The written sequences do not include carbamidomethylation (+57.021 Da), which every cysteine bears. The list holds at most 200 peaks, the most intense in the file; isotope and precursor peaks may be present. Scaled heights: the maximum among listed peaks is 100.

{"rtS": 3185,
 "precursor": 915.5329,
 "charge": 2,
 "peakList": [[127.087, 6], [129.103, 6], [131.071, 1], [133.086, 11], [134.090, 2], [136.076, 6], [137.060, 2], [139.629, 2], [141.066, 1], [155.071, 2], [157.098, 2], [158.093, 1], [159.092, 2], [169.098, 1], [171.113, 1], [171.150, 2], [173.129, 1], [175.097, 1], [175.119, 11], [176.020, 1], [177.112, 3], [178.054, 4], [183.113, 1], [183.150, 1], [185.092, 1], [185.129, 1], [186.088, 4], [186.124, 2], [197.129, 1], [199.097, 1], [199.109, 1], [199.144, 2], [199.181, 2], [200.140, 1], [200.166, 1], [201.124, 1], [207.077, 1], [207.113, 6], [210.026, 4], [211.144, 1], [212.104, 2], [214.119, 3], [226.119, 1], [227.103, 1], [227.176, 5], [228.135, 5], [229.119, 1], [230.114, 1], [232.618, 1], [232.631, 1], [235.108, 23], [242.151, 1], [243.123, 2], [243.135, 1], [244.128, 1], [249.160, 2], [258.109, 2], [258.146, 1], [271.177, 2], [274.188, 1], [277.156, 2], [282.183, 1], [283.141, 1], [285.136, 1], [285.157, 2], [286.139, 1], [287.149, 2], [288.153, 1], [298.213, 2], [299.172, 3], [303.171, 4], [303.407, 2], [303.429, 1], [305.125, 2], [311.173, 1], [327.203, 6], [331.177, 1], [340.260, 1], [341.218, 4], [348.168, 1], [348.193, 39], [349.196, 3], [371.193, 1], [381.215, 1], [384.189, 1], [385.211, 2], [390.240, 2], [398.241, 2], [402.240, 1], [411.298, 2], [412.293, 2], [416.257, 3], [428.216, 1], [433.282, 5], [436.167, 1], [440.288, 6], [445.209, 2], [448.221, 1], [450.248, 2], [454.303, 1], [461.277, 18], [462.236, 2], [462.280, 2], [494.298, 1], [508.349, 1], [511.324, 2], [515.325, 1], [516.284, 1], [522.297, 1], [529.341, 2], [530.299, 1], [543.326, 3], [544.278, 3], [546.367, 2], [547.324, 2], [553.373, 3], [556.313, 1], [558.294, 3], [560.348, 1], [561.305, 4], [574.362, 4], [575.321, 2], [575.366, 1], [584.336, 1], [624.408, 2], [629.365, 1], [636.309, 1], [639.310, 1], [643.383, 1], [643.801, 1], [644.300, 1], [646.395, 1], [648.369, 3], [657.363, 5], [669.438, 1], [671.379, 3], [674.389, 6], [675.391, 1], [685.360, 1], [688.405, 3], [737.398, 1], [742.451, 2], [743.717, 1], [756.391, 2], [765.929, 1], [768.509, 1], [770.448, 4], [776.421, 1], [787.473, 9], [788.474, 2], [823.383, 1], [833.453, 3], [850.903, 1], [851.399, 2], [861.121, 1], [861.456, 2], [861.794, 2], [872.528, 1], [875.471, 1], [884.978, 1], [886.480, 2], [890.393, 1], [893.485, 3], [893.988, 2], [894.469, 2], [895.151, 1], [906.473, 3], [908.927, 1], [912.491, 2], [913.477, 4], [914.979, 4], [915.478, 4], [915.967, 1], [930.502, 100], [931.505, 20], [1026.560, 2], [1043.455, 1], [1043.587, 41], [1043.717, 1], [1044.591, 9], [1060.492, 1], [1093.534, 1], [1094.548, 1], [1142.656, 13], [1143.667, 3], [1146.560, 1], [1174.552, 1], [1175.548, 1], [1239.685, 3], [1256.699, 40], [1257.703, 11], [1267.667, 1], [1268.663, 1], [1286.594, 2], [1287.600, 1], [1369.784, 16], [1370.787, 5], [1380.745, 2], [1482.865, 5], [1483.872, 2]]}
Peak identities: 175.119 (y1 +R), 274.188 (y2 +V), 547.324 (y5 +SSV), 648.369 (y6 +T), 776.421 (y7 +Q), 833.453 (y8 +G), 930.502 (y9 +P), 1043.587 (y10 +I), 522.297 (y10^2), 1142.656 (y11 +V), 1256.699 (y12 +N), 1369.784 (y13 +I), 1482.865 (y14 +L), 235.108 (b2 +AY), 348.193 (b3 +I), 461.277 (b4 +L), 574.362 (b5 +I), 688.405 (b6 +N), 787.473 (b7 +V), 158.093 (y1-NH3), 530.299 (y5-NH3), 912.491 (y9-H2O), 913.477 (y9-NH3), 1026.560 (y10-NH3), 671.379 (b6-NH3), 770.448 (b7-NH3), 207.113 (a2), 433.282 (a4), 546.367 (a5), 171.150 (internal VV-CO), 183.150 (internal IP-CO), 186.088 (internal GQ), 186.124 (internal NV-CO), 199.144 (internal VV), 199.181 (internal IL-CO), 200.140 (internal IN-CO), 211.144 (internal IP), 212.104 (internal QT-H2O), 214.119 (internal NV), 227.176 (internal IL), 228.135 (internal IN), 230.114 (internal QT), 249.160 (internal YI-CO), 277.156 (internal YI), 283.141 (internal PGQ), 327.203 (internal INV), 340.260 (internal ILI), 341.218 (internal LIN), 384.189 (internal PGQT), 390.240 (internal YIL), 440.288 (internal LINV), 454.303 (internal ILIN), 136.076 (Y immonium), 349.196 (b3 iso1), 462.280 (b4 iso1), 575.366 (b5 iso1), 788.474 (b7 iso1), 931.505 (y9 iso1), 1044.591 (y10 iso1), 1143.667 (y11 iso1), 1257.703 (y12 iso1), 1370.787 (y13 iso1), 1483.872 (y14 iso1)
Likeliest peptide: AYILINVIPGQTSSVVR
How sure: secure
Mods: none | Formula: C83H140N22O24 | Precursor error: +5.6 ppm | Matched intensity: 67% | Backbone bonds with an ion: 13 of 16 | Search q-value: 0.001 | Protein's organism: Candidatus Nitrospira | Order not shown by the fragments: A1-Y2, S13-V15

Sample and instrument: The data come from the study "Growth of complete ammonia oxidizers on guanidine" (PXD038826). Source organism: Candidatus Nitrospira inopinata. Proteins were subjected to digestion with trypsin. Setup: Q Exactive HF, HCD.